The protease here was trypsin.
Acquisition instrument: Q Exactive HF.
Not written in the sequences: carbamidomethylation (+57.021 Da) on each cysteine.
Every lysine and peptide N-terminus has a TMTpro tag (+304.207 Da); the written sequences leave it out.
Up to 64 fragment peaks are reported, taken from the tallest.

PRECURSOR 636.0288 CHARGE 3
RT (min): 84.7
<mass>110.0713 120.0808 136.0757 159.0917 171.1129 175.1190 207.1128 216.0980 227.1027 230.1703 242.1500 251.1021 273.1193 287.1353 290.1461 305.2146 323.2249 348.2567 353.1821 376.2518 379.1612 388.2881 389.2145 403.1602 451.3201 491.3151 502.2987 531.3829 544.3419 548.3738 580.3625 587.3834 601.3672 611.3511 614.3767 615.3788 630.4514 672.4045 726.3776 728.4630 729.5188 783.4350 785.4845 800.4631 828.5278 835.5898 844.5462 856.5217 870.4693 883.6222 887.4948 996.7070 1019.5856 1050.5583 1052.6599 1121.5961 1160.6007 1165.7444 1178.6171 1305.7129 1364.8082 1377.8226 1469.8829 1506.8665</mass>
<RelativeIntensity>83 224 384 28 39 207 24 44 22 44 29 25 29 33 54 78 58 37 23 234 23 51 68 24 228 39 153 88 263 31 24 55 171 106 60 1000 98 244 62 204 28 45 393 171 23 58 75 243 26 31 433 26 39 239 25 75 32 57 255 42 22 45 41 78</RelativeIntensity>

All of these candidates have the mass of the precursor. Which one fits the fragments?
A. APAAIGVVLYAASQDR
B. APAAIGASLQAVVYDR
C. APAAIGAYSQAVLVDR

Choose C, APAAIGAYSQAVLVDR.

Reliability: 99%
Fragment ions: {"imm Y": 136.0757, "int. IG": 171.1129, "y1": 175.1190, "int. SQ": 216.0980, "int. AIG": 242.1500, "int. YS": 251.1021, "y2-NH3": 273.1193, "int. SQA": 287.1353, "y2": 290.1461, "cleaved tag": 305.2146, "a1": 348.2567, "b1": 376.2518, "int. YSQ": 379.1612, "y3": 389.2145, "y4": 502.2987, "b3": 544.3419, "a4": 587.3834, "y5": 601.3672, "b4": 615.3788, "y6": 672.4045, "b5": 728.4630, "y7-NH3": 783.4350, "b6": 785.4845, "y7": 800.4631, "a7": 828.5278, "b7": 856.5217, "y8-NH3": 870.4693, "y8": 887.4948, "b8": 1019.5856, "y9": 1050.5583, "y10": 1121.5961, "y11-H2O": 1160.6007, "y11": 1178.6171, "b11": 1305.7129}